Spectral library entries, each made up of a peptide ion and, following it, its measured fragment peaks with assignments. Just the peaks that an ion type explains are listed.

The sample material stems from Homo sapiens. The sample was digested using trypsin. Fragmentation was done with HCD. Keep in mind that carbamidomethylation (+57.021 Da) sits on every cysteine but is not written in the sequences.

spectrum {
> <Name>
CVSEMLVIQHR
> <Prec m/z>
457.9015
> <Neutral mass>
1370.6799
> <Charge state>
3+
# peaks
896.5162|1340 [y(7)],765.4738|2954 [y(6)],720.3061|643 [b(6)],652.3903|7080 [y(5)],635.3640|467 [y(5)-NH3]
607.2227|1691 [b(5)],589.2118|724 [b(5)-H2O],556.7988|1237 [y(9)^2],553.3215|10000 [y(4)],476.1815|1232 [b(4)]
461.2068|1042 [SEML internal],440.2369|5620 [y(3)],423.2103|588 [y(3)-NH3],348.1227|2637 [SEM internal],312.1779|2030 [y(2)]
295.1517|629 [y(2)-NH3],260.1066|1481 [b(2)],232.1117|9199 [a(2)],217.0822|3362 [SE internal],189.0871|994 [SE-CO internal]
175.1193|3323 [y(1)],133.0434|1877 [a(1)],110.0718|946 [immonium H],104.0534|1725 [immonium M]
}
Confidence: high

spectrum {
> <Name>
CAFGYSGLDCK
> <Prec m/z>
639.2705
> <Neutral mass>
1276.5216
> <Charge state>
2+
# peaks
1117.4869|631 [y(10)],1046.4591|5439 [y(9)],899.3934|5527 [y(8)],842.3684|1877 [y(7)],679.3071|3696 [y(6)]
592.2756|2065 [y(5)],422.1707|1910 [y(3)],379.1427|2561 [b(3)],307.1432|4153 [y(2)],232.0750|6182 [b(2)]
204.0802|10000 [a(2)],147.1129|982 [y(1)],136.0756|3445 [immonium Y],133.0431|3582 [a(1)],130.0863|695 [y(1)-NH3]
129.1023|2330 [y(1)-H2O],120.0809|3799 [immonium F]
}
Confidence: high

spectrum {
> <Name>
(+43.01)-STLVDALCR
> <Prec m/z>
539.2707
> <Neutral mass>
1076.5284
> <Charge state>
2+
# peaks
947.4966|557 [y(8)],846.4480|2300 [y(7)],733.3645|9722 [y(6)],634.2959|10000 [y(5)],519.2693|4692 [y(4)]
448.2326|1028 [y(3)],345.1762|1858 [b(3)],335.1488|873 [y(2)],327.1654|1753 [b(3)-H2O],318.1224|1015 [y(2)-NH3]
317.1819|640 [a(3)],232.0921|1383 [b(2)],215.1388|461 [TL internal],214.0818|3711 [b(2)-H2O],213.1593|685 [LV internal]
197.1281|667 [TL-H2O internal],187.1437|861 [TL-CO internal],185.1644|2235 [LV-CO internal],175.1186|1120 [y(1)]
}
Confidence: high